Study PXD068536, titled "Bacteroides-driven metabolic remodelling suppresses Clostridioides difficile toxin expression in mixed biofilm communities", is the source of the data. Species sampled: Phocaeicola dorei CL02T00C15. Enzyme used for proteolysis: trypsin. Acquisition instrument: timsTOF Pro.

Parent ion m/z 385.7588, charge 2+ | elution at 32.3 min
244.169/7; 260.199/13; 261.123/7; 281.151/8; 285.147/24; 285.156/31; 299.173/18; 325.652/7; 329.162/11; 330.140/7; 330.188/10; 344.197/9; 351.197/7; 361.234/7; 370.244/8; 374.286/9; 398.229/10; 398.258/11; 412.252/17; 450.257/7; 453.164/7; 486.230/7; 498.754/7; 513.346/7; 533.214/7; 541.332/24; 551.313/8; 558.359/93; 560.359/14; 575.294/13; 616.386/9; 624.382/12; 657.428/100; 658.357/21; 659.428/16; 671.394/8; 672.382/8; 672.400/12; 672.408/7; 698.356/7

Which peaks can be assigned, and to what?
y2 260.20, y5 558.36, y6 657.43, y5-NH3 541.33, int. VNA 285.16, int. NAI 299.17, int. NAIL 412.25

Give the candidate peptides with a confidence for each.
IVNAILK
Conf.: highly likely
Could also be: none found

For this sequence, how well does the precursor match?
Error in ppm: -4.1 (calculated m/z 385.7604).

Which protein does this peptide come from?
Large ribosomal subunit protein bL25 (rplY, A0A5C6KAJ2), residues 75 to 81.